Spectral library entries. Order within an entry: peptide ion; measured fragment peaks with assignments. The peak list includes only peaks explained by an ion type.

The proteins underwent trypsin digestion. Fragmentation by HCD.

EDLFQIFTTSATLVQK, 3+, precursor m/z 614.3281
mz: 120.081, I: 999, ann: immonium F
mz: 129.102, I: 60, ann: y1-H2O
mz: 130.086, I: 54, ann: y1-NH3
mz: 147.113, I: 104, ann: y1
mz: 197.128, I: 25, ann: internal-TL-H2O
mz: 214.155, I: 51, ann: internal-QI-CO
mz: 215.139, I: 32, ann: internal-TL
mz: 217.082, I: 32, ann: a2
mz: 221.128, I: 37, ann: internal-FT-CO
mz: 227.066, I: 64, ann: b2-H2O
mz: 228.135, I: 39, ann: internal-VQ
mz: 231.113, I: 34, ann: internal-FT-H2O
mz: 233.165, I: 76, ann: internal-LF-CO
mz: 242.151, I: 42, ann: internal-QI
mz: 245.077, I: 131, ann: b2
mz: 249.124, I: 40, ann: internal-FT
mz: 257.161, I: 63, ann: y2-H2O
mz: 258.143, I: 88, ann: y2-NH3
mz: 260.124, I: 30, ann: internal-TSA
mz: 261.159, I: 50, ann: internal-LF
mz: 275.171, I: 115, ann: y2
mz: 276.134, I: 161, ann: internal-FQ
mz: 340.150, I: 53, ann: b3-H2O
mz: 358.161, I: 111, ann: b3
mz: 373.207, I: 28, ann: internal-SATL
mz: 374.241, I: 105, ann: y3
mz: 389.219, I: 95, ann: internal-LFQ
mz: 487.220, I: 80, ann: b4-H2O
mz: 487.325, I: 60, ann: y4
mz: 504.246, I: 35, ann: internal-DLFQ
mz: 505.229, I: 54, ann: b4
mz: 539.297, I: 41, ann: y10-H2O++
mz: 588.372, I: 128, ann: y5
mz: 633.289, I: 123, ann: b5
mz: 659.409, I: 132, ann: y6
mz: 728.355, I: 42, ann: b6-H2O
mz: 829.477, I: 26, ann: y8-H2O
mz: 847.491, I: 175, ann: y8
mz: 948.537, I: 154, ann: y9
mz: 1095.604, I: 61, ann: y10
Conf.: 99%

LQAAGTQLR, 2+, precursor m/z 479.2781
mz: 129.066, I: 15, ann: internal-AG
mz: 158.092, I: 15, ann: y1-NH3
mz: 172.108, I: 15, ann: internal-QA-CO
mz: 175.119, I: 87, ann: y1
mz: 200.103, I: 24, ann: internal-QA
mz: 214.155, I: 31, ann: a2
mz: 225.123, I: 124, ann: b2-NH3
mz: 230.114, I: 12, ann: internal-TQ
mz: 242.150, I: 335, ann: b2
mz: 271.141, I: 13, ann: internal-QAA
mz: 278.663, I: 13, ann: y5-H2O++
mz: 288.203, I: 27, ann: y2
mz: 313.188, I: 80, ann: b3
mz: 314.185, I: 33, ann: y6-H2O++
mz: 413.730, I: 161, ann: y8-H2O++
mz: 416.262, I: 26, ann: y3
mz: 517.311, I: 36, ann: y4
mz: 574.332, I: 188, ann: y5
mz: 645.368, I: 310, ann: y6
mz: 698.401, I: 18, ann: y7-H2O
mz: 699.385, I: 25, ann: y7-NH3
mz: 716.405, I: 999, ann: y7
mz: 827.438, I: 146, ann: y8-NH3
mz: 844.465, I: 62, ann: y8
Conf.: 99%

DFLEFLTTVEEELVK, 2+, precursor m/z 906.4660
mz: 120.081, I: 408, ann: immonium F
mz: 129.102, I: 443, ann: y1-H2O
mz: 130.086, I: 190, ann: y1-NH3
mz: 147.113, I: 508, ann: y1
mz: 235.108, I: 712, ann: a2
mz: 263.103, I: 999, ann: b2
mz: 359.266, I: 136, ann: y3
mz: 376.187, I: 434, ann: b3
mz: 390.203, I: 177, ann: internal-FLE
mz: 505.228, I: 350, ann: b4
mz: 652.302, I: 161, ann: b5
mz: 746.393, I: 236, ann: y6
mz: 845.464, I: 174, ann: y7
mz: 946.507, I: 349, ann: y8
mz: 1047.558, I: 774, ann: y9
mz: 1160.628, I: 507, ann: y10
mz: 1307.707, I: 465, ann: y11
Conf.: 99%

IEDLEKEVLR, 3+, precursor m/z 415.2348
mz: 158.093, I: 110, ann: y1-NH3
mz: 175.119, I: 729, ann: y1
mz: 201.123, I: 617, ann: internal-DL-CO
mz: 215.139, I: 703, ann: a2
mz: 227.066, I: 142, ann: internal-ED-H2O
mz: 229.118, I: 223, ann: internal-DL
mz: 240.134, I: 223, ann: internal-EK-H2O
mz: 243.134, I: 322, ann: b2
mz: 245.077, I: 426, ann: internal-ED
mz: 258.144, I: 103, ann: internal-EK
mz: 271.177, I: 103, ann: y2-NH3
mz: 288.203, I: 305, ann: y2
mz: 322.708, I: 164, ann: y5++
mz: 340.150, I: 103, ann: b3-H2O
mz: 358.161, I: 265, ann: b3
mz: 378.224, I: 207, ann: y6-H2O++
mz: 443.772, I: 402, ann: y7++
mz: 501.285, I: 626, ann: y8++
mz: 516.315, I: 854, ann: y4
mz: 556.802, I: 873, ann: y9-H2O++
mz: 565.807, I: 860, ann: y9++
mz: 644.410, I: 999, ann: y5
mz: 755.445, I: 111, ann: y6-H2O
mz: 773.452, I: 767, ann: y6
mz: 886.536, I: 161, ann: y7
Conf.: 99%

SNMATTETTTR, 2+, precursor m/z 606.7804
mz: 158.092, I: 14, ann: y1-NH3
mz: 173.092, I: 19, ann: internal-AT
mz: 174.087, I: 77, ann: a2
mz: 175.119, I: 61, ann: y1
mz: 184.072, I: 14, ann: b2-H2O
mz: 185.056, I: 102, ann: b2-NH3
mz: 202.082, I: 999, ann: b2
mz: 218.095, I: 13, ann: internal-NM-CO
mz: 246.091, I: 20, ann: internal-NM
mz: 259.139, I: 15, ann: y2-NH3
mz: 276.167, I: 28, ann: y2
mz: 304.132, I: 18, ann: internal-MAT
mz: 305.128, I: 37, ann: a3
mz: 315.111, I: 21, ann: b3-H2O
mz: 316.096, I: 160, ann: b3-NH3
mz: 333.123, I: 242, ann: b3
mz: 376.165, I: 11, ann: a4
mz: 377.213, I: 36, ann: y3
mz: 386.151, I: 13, ann: b4-H2O
mz: 387.133, I: 36, ann: b4-NH3
mz: 396.198, I: 18, ann: y7-H2O++
mz: 404.160, I: 44, ann: b4
mz: 431.716, I: 21, ann: y8-H2O++
mz: 478.262, I: 144, ann: y4
mz: 487.200, I: 13, ann: b5-H2O
mz: 488.181, I: 17, ann: b5-NH3
mz: 497.236, I: 28, ann: y9-H2O++
mz: 590.280, I: 12, ann: y5-NH3
mz: 597.777, I: 14, ann: prec-H2O++
mz: 598.273, I: 17, ann: prec-H2O++ isotope
mz: 690.340, I: 27, ann: y6-H2O
mz: 708.353, I: 354, ann: y6
mz: 791.393, I: 43, ann: y7-H2O
mz: 809.400, I: 811, ann: y7
mz: 862.428, I: 101, ann: y8-H2O
mz: 880.437, I: 648, ann: y8
mz: 993.464, I: 37, ann: y9-H2O
mz: 1011.478, I: 295, ann: y9
Conf.: 99%